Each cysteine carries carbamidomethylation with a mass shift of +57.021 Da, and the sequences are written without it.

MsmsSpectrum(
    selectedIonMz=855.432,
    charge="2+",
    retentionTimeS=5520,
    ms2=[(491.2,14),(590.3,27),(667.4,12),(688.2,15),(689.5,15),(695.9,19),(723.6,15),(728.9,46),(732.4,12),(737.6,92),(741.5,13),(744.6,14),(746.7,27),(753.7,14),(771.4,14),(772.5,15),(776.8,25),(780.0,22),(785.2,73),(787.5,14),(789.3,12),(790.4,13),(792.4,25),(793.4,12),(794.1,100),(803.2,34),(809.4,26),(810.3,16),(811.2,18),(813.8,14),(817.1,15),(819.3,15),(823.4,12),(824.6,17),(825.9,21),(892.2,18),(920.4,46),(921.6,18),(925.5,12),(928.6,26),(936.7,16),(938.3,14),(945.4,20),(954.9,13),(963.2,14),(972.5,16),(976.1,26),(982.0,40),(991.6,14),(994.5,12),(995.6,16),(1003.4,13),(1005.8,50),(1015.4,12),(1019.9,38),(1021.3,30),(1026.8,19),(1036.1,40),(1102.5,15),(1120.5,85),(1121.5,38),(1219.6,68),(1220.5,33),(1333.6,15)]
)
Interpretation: DLGFCKAQTVVNGTLS
Estimated confidence: almost certain
PTMs: only the fixed ones
Molecular formula: C73H120N20O25S
Calculated mass: 1708.8454 Da
Explained intensity: 29%
Cleavages seen: 7 of 15
Source protein: tRNA-aminoacylation cofactor arc1 (SPAC30C2.04, Q9P6K7)
Species: Schizosaccharomyces pombe
Precursor neutral mass: 1708.849 Da
Annotated peaks: 491.2 [y5]; 590.3 [y6]; 790.4 [y8]; 741.5 [y14^2+]; 792.4 [b7]; 920.4 [b8]; 1021.3 [b9]; 1120.5 [b10]; 1219.6 [b11]; 1333.6 [b12]; 1003.4 [b9-H2O]; 1102.5 [b10-H2O]; 793.4 [b7 M+1]; 921.6 [b8 M+1]; 1121.5 [b10 M+1]; 1220.5 [b11 M+1]

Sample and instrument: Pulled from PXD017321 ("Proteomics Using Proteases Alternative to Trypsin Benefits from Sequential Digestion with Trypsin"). Derived from Schizosaccharomyces pombe OY26. Mass spectrometer: LTQ Orbitrap Elite. Fragmentation method: CID. Expect fragment mass errors of up to 0.5 m/z.